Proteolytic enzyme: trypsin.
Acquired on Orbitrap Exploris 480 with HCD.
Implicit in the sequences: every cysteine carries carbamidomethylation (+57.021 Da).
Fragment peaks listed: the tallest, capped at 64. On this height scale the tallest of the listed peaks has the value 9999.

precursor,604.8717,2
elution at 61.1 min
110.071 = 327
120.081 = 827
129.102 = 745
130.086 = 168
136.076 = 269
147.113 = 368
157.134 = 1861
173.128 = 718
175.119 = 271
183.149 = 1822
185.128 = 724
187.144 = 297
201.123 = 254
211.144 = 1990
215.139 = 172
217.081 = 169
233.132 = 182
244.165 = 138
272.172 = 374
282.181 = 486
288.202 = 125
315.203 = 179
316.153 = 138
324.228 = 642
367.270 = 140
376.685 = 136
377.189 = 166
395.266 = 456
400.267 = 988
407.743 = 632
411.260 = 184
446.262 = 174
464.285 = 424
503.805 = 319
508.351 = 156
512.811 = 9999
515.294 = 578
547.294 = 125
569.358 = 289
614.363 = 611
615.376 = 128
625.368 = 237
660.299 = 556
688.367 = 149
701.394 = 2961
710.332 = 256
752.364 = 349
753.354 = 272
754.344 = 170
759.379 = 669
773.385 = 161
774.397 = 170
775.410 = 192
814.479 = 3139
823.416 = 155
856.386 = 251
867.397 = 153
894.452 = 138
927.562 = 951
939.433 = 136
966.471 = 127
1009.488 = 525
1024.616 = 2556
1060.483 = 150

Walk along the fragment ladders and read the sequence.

In neutral form, the 2+ precursor at m/z 604.8717 has a mass of 1207.729 Da.

y series | from C-terminus | start H2O + H+ (19.018):
y1 175.119: +156.101 = R
y2 272.172: +97.053 = P
y3 400.267: +128.095 = K
y4 515.294: +115.027 = D
y5 614.363: +99.069 = V
y6 701.394: +87.031 = S
y7 814.479: +113.085 = L/I
y8 927.562: +113.083 = L/I
y9 1024.616: +97.054 = P
Mass difference, last y ion to MH+: 184.12 = a gap consistent with A + L/I

b ions, from the N-terminus, starting at a proton (1.007):
b2 185.128: +184.121 = a gap consistent with A + L/I
b3 282.181: +97.053 = P
b4 395.266: +113.085 = L/I
b5 508.351: +113.085 = L/I

Result: [184.121]PLLSVDKPR, incomplete where a mass is shown. Leu and Ile weigh the same, so both are written L.

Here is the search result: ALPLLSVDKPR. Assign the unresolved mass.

184.121 = AL (calculated 184.121)
Whole peptide: calculated 1207.729 Da, measured 1207.729.

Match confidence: very strong
Peak assignments:
  175.119 y1
  272.172 y2
  400.267 y3
  515.294 y4
  614.363 y5
  701.394 y6
  814.479 y7
  407.743 y7^2
  927.562 y8
  464.285 y8^2
  1024.616 y9
  512.811 y9^2
  569.358 y10^2
  185.128 b2
  282.181 b3
  395.266 b4
  508.351 b5
  503.805 y9-H2O^2
  157.134 a2
  367.270 a4
  183.149 int LP-CO
  211.144 int LP
  324.228 int LPL
  411.260 int PLLS
Probable second peptide in the scan: SIDALYAEAEK [z=2] - y1 147.113, b2 201.123, b3 316.153, y6 710.332, y7 823.416, y8 894.452, y9 1009.488